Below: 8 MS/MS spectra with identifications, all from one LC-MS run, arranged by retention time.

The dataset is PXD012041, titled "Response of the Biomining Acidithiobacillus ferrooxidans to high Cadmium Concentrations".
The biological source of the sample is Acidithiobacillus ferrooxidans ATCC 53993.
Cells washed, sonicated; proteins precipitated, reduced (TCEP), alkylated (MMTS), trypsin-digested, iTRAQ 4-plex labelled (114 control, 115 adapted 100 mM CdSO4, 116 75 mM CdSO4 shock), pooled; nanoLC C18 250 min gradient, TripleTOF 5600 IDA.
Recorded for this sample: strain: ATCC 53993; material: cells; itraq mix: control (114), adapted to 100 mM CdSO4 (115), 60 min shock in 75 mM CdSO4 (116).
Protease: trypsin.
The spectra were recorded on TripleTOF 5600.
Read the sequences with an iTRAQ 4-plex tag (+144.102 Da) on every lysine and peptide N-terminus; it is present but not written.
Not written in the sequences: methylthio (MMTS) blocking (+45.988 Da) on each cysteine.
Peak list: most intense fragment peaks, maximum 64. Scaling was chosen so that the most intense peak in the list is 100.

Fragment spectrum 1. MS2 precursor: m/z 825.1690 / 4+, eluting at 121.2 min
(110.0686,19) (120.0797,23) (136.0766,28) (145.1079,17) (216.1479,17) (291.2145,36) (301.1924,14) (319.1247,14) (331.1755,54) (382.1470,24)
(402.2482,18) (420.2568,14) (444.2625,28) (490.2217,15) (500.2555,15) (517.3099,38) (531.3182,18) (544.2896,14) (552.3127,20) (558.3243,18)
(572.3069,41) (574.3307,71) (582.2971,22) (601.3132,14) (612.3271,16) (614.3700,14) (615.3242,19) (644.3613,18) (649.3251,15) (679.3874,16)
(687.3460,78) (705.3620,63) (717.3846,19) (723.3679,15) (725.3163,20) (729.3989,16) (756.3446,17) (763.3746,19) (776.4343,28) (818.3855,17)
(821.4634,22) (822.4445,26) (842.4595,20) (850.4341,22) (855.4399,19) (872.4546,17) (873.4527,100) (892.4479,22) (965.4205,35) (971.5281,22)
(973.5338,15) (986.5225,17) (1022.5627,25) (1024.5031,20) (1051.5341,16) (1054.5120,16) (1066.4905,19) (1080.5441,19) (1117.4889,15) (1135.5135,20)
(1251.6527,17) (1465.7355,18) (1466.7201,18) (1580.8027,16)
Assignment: ADIQDYNSTPKYETFSYLPAMGPEK - probable, 90%
Mods: only the fixed ones
Chemical formula: C141[13C]9H225N32[15N]3O46S
Labelled peaks: 873.4527 [y(7)], 687.3460 [b(5)], 574.3307 [y(4)], 705.3620 [y(5)], 331.1755 [b(2)], 572.3069 [b(4)], 517.3099 [y(3)], 291.2145 [y(1)], 444.2625 [b(3)], 136.0766 [immonium Y], 120.0797 [immonium F], 1135.5135 [b(9)-NH3], 1066.4905 [b(16)-NH3++], 855.4399 [y(7)-H2O], 402.2482 [y(2)-H2O], 1466.7201 [y(12)-H2O], 216.1479 [b(1)], 145.1079 [cleaved tag], 420.2568 [y(2)]

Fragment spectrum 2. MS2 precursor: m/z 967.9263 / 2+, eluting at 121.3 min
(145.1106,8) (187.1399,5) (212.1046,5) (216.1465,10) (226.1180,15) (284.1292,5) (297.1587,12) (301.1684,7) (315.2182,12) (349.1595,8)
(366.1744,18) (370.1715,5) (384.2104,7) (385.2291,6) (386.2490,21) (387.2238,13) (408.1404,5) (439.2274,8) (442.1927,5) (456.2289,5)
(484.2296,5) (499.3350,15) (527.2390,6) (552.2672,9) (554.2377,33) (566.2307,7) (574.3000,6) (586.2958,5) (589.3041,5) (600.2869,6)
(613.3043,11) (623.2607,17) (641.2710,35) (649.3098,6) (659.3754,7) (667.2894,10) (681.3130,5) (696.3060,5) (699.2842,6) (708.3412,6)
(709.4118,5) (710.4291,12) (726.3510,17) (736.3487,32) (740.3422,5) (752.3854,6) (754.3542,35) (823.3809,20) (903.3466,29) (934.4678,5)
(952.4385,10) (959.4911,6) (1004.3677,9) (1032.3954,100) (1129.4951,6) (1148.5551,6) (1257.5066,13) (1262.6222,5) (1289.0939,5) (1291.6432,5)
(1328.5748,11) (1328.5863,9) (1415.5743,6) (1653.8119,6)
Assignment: YMDSICEPQASAETLS - probable, 90%
Mods: only the fixed ones
Chemical formula: C77[13C]3H127N18[15N]O30S3
Protein: UTP--glucose-1-phosphate uridylyltransferase (galU, Q5U755)
Labelled peaks: 1032.3954 [b(7)], 754.3542 [b(5)], 641.2710 [b(4)], 554.2377 [b(3)], 736.3487 [b(5)-H2O], 903.3466 [b(6)], 623.2607 [b(4)-H2O], 1257.5066 [b(9)], 145.1106 [cleaved tag], 1415.5743 [b(11)]

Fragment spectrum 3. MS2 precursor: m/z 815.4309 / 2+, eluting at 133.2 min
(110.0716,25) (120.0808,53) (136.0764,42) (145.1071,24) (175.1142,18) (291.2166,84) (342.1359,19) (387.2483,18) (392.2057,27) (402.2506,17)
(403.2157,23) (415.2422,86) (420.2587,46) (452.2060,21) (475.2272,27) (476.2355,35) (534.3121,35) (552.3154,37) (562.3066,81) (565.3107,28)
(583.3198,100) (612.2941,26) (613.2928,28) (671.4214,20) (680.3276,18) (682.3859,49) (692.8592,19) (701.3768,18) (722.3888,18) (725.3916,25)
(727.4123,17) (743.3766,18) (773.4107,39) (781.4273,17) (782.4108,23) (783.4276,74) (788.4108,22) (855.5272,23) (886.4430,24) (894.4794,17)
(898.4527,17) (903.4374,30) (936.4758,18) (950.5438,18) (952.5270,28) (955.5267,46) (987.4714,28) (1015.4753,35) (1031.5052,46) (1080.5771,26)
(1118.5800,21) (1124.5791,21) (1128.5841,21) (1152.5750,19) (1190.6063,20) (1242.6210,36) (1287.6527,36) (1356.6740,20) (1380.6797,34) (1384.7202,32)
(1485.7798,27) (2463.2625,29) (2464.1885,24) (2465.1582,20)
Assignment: TPPCADALIAAGIAR - probable, 90%
Mods: only the fixed ones
Chemical formula: C67[13C]3H120N19[15N]O20S2
Protein: Riboflavin biosynthesis protein RibD (ribD, A0A2W1KU00)
Labelled peaks: 1287.6527 [y(13)], 1384.7202 [b(13)], 1190.6063 [y(12)], 671.4214 [y(7)], 692.8592 [y(14)++]

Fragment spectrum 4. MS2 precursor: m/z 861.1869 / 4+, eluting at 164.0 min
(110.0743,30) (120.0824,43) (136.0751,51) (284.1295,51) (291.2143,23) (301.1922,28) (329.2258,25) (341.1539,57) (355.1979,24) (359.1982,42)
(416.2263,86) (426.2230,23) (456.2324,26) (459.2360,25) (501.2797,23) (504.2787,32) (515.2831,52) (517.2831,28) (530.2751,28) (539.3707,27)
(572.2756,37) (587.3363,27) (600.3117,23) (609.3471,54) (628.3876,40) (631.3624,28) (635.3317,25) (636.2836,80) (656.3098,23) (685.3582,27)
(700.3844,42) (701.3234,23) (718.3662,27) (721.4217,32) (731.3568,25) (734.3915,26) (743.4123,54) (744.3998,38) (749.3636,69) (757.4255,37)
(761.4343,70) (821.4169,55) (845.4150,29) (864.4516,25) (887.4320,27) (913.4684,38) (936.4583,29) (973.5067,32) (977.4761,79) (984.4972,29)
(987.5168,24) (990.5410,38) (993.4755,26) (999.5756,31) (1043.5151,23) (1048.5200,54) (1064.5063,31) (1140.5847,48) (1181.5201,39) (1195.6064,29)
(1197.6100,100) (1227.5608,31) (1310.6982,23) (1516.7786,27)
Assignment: SQM(+15.99)ELLDAFATFNYPNEIGPGVYDIHSPR - probable, 90%
Mods: oxidation on M3
Chemical formula: C152[13C]3H229N38[15N]O48S
Protein: 5-methyltetrahydropteroyltriglutamate--homocysteine methyltransferase (metE, B5ELU7)
Labelled peaks: 1197.6100 [y(11)], 636.2836 [b(4)], 977.4761 [b(7)], 749.3636 [b(5)], 1048.5200 [b(8)], 609.3471 [y(5)], 136.0751 [immonium Y], 1140.5847 [y(10)], 120.0824 [immonium F], 359.1982 [y(3)], 845.4150 [b(6)-NH3], 887.4320 [y(7)], 731.3568 [b(5)-H2O], 1310.6982 [y(12)], 1043.5151 [y(9)]

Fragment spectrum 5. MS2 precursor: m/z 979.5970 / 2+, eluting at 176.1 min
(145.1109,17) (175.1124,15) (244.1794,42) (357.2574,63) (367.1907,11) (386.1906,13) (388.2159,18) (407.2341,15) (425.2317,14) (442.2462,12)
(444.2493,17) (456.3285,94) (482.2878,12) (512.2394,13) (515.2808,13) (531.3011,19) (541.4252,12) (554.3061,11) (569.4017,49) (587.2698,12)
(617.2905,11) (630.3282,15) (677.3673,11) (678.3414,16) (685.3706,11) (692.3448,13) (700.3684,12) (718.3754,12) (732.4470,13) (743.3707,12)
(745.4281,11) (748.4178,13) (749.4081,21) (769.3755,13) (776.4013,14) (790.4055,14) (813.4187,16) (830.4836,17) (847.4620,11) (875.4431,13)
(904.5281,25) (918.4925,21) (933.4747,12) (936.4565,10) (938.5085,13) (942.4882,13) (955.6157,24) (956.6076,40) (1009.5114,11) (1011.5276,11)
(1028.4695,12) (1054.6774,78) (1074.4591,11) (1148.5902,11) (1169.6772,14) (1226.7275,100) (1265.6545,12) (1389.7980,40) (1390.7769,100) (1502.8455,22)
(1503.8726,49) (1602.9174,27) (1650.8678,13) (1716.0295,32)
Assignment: VLVLYGDVPLLTAATLR - probable, 90%
Mods: only the fixed ones
Chemical formula: C89[13C]3H156N21[15N]O24
Protein: Bifunctional protein GlmU (glmU, B5ER40)
Labelled peaks: 1226.7275 [y(12)], 456.3285 [b(3)], 1054.6774 [y(10)], 357.2574 [b(2)], 244.1794 [b(1)], 1389.7980 [y(13)], 904.5281 [b(7)], 1502.8455 [y(14)], 145.1109 [cleaved tag], 1169.6772 [y(11)]

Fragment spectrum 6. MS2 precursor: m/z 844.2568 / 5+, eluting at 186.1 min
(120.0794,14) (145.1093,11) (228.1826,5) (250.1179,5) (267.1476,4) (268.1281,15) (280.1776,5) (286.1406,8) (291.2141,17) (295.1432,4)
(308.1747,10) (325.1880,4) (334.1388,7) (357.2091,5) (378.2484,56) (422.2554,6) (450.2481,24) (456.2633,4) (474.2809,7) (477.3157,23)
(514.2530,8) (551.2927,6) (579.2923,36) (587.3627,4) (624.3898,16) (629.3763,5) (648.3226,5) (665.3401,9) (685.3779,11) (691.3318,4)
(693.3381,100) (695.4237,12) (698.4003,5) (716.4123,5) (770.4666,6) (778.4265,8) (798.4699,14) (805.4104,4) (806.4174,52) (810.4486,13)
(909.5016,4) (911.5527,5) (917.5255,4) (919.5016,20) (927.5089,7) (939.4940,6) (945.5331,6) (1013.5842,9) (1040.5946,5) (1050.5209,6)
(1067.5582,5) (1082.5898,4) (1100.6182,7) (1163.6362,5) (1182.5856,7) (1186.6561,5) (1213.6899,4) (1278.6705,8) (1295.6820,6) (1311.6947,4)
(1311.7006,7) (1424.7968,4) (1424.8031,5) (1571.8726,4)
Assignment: YAAENIIPSTVELGGKSPNIFFADVLDQEDAFVSK - probable, 90%
Mods: only the fixed ones
Chemical formula: C184[13C]9H298N43[15N]3O59
Protein: Aldehyde dehydrogenase (DN052_15155, A0A2W1KBF7)
Labelled peaks: 693.3381 [b(5)], 378.2484 [y(2)], 806.4174 [b(6)], 579.2923 [b(4)], 450.2481 [b(3)], 477.3157 [y(3)], 919.5016 [b(7)], 291.2141 [y(1)], 624.3898 [y(4)], 268.1281 [PST-H2O internal], 120.0794 [immonium F], 810.4486 [y(6)], 695.4237 [y(5)], 145.1093 [cleaved tag], 308.1747 [b(1)], 665.3401 [a(5)], 514.2530 [PSTVE internal], 778.4265 [a(6)], 286.1406 [PST internal], 334.1388 [FAD internal], 1182.5856 [y(9)], 474.2809 [GGKS internal], 939.4940 [y(7)], 1050.5209 [y(8)-NH3], 551.2927 [a(4)], 1295.6820 [y(10)], 422.2554 [a(3)], 1067.5582 [y(8)], 1163.6362 [b(20)-NH3++], 280.1776 [a(1)], 325.1880 [PNI internal], 295.1432 [FF internal]

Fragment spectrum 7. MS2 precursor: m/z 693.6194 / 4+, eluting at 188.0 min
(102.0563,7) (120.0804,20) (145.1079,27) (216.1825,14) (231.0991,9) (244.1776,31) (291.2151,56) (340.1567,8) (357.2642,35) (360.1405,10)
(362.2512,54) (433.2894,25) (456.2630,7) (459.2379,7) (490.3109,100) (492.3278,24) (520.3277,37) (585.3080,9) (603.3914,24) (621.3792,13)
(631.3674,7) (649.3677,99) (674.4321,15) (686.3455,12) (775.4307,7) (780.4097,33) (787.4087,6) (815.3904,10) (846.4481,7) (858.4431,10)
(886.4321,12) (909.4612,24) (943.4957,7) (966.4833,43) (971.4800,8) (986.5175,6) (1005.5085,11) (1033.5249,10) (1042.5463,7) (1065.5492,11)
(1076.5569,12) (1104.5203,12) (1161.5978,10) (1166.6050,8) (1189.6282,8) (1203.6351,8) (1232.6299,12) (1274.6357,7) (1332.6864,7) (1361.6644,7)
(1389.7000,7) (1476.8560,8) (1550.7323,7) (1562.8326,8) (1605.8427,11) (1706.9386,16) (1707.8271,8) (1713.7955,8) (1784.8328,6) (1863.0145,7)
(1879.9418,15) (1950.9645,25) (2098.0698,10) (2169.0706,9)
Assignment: VLYEMEGVTEEVAREAFALGAAK - confident, 99%
Mods: only the fixed ones
Chemical formula: C118[13C]6H199N29[15N]2O38S
Protein: Large ribosomal subunit protein uL16 (rplP, B5ELY6)
Labelled peaks: 490.3109 [y(4)], 649.3677 [b(4)], 291.2151 [y(1)], 362.2512 [y(2)], 966.4833 [b(7)], 520.3277 [b(3)], 357.2642 [b(2)], 780.4097 [b(5)], 244.1776 [b(1)], 145.1079 [cleaved tag], 433.2894 [y(3)], 1950.9645 [b(16)], 909.4612 [b(6)], 492.3278 [a(3)], 603.3914 [y(5)], 120.0804 [immonium F], 1706.9386 [y(15)], 1879.9418 [b(15)], 674.4321 [y(6)], 216.1825 [a(1)], 1232.6299 [b(22)-NH3++], 1065.5492 [b(8)], 1605.8427 [y(14)], 360.1405 [TEE internal], 2098.0698 [b(17)], 1161.5978 [b(20)-NH3++], 231.0991 [TE internal], 2169.0706 [b(18)], 1476.8560 [y(13)], 1166.6050 [b(9)], 631.3674 [b(4)-H2O], 1863.0145 [y(17)], 102.0563 [immonium E]

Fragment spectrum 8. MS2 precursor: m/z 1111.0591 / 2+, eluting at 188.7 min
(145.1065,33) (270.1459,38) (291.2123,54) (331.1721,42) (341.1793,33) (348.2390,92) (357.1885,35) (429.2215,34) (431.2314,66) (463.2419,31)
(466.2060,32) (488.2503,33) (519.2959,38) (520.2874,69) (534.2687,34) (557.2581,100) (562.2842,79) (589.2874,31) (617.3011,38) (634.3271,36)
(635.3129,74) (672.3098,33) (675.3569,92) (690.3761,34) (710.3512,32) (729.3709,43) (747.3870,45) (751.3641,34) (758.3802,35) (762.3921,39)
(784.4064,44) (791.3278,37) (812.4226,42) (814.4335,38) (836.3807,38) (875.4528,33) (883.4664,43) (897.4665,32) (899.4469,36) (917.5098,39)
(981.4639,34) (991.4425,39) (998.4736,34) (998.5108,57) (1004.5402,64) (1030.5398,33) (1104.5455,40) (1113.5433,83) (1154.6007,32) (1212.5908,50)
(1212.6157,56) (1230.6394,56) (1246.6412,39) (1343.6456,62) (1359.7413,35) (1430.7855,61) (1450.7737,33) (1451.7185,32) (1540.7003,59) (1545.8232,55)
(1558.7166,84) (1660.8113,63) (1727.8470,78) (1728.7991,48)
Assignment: ADMVDDAELLELVEMEVR - probable, 90%
Mods: only the fixed ones
Chemical formula: C91[13C]3H157N22[15N]O34S2
Protein: Elongation factor Tu (tuf, A0A179BLI9)
Labelled peaks: 1660.8113 [y(14)], 331.1721 [b(2)], 762.3921 [y(6)], 791.3278 [b(6)], 1359.7413 [y(11)], 534.2687 [y(4)], 875.4528 [y(7)]